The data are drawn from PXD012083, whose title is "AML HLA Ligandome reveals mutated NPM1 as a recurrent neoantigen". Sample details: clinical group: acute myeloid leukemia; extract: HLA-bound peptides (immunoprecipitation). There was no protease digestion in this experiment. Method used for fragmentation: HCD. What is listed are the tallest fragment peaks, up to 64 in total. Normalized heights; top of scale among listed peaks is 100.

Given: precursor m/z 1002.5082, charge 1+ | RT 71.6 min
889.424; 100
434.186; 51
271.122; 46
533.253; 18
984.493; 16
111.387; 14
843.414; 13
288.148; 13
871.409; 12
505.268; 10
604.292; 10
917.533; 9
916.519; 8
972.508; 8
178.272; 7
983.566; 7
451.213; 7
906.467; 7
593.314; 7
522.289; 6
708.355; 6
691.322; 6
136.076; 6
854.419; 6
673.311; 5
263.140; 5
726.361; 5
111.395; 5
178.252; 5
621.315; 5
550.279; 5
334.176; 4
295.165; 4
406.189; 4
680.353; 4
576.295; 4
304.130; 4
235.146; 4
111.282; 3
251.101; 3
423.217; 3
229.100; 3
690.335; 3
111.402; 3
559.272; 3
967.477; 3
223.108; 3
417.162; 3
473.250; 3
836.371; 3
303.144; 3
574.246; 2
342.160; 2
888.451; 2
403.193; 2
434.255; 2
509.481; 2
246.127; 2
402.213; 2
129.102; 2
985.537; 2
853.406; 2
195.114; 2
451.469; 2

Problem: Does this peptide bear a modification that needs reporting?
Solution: No modifications to list.

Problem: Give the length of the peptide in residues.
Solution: It has 8 residues.

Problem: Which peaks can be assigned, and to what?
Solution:
y2+ 295.165
b2+ 288.148
b3+ 451.213
b4+ 550.279
b5+ 621.315
b6+ 708.355
b7+ 871.409
b4-NH3+ 533.253
b5-NH3+ 604.292
b6-H2O+ 690.335
b6-NH3+ 691.322
b7-H2O+ 853.406
a3+ 423.217
a4+ 522.289
a6+ 680.353
a7+ 843.414
precursor-H2O+ 984.493
int YVA 334.176
immonium Y 136.076

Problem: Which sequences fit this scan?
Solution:
* MRYVASYL: secure

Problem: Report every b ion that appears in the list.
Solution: b2, b3, b4, b5, b6 and b7.

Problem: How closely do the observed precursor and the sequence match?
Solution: The mass error is +0.5 ppm, as the calculated m/z is 1002.5077.

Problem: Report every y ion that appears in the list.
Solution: y2.